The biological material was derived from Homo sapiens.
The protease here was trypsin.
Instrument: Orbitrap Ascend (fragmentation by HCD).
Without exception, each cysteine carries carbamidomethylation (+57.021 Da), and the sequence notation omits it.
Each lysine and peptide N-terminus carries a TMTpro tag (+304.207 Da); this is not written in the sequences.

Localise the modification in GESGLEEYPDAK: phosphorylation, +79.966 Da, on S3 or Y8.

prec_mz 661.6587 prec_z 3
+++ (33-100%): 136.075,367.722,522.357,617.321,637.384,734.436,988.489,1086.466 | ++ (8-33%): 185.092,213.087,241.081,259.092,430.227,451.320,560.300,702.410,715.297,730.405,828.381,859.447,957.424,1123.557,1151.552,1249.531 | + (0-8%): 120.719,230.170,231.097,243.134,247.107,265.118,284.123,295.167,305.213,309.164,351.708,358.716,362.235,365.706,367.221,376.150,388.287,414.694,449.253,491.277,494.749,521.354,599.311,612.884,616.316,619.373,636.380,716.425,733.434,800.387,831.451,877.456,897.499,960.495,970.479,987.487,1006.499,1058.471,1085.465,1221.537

So it is S3: GES[Phospho]GLEEYPDAK. It is S3, and not Y8, that fits b5 at 828.381, b6 at 957.424 and b7 at 1086.466.

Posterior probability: 99%
Fragment ions: 136.08: imm. Y; 185.09: int. PD-CO; 213.09: int. PD; 231.10: int. EE-CO; 241.08: int. EE-H2O; 243.13: int. LE; 259.09: int. EE; 284.12: int. PDA; 305.21: tag ion; 358.72: y4-H2O 2+; 362.24: b1; 367.72: y4 2+; 376.15: int. YPD; 449.25: y5 2+; 451.32: y1; 491.28: b2; 522.36: y2; 560.30: b3-H3PO4; 617.32: b4-H3PO4; 619.37: y3-H2O; 637.38: y3; 715.30: b4; 716.43: y4-H2O; 730.41: b5-H3PO4; 734.44: y4; 800.39: a5; 828.38: b5; 859.45: b6-H3PO4; 897.50: y5; 957.42: b6; 988.49: b7-H3PO4; 1058.47: a7; 1086.47: b7; 1151.55: b8-H3PO4; 1221.54: a8; 1249.53: b8